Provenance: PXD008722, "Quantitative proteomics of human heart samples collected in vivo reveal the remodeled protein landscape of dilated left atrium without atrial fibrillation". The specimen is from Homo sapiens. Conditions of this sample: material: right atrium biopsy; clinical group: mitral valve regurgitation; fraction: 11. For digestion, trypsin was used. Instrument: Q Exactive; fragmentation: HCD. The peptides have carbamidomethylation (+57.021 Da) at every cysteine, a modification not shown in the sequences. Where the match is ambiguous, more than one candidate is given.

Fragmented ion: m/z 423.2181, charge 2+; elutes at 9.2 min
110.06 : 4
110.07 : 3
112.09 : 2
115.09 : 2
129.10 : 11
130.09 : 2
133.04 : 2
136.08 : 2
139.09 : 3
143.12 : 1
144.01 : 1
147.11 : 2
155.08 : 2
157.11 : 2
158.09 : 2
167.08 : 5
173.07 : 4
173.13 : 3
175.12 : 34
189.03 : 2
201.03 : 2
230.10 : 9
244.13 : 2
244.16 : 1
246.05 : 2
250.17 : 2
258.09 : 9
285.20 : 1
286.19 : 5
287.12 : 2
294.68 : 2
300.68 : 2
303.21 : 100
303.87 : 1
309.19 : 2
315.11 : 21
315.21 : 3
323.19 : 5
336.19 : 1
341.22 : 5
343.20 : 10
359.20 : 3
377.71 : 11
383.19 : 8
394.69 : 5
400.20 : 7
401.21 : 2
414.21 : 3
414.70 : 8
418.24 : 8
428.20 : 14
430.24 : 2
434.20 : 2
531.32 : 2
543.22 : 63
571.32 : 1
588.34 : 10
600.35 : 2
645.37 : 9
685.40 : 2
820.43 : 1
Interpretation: no peptide assigned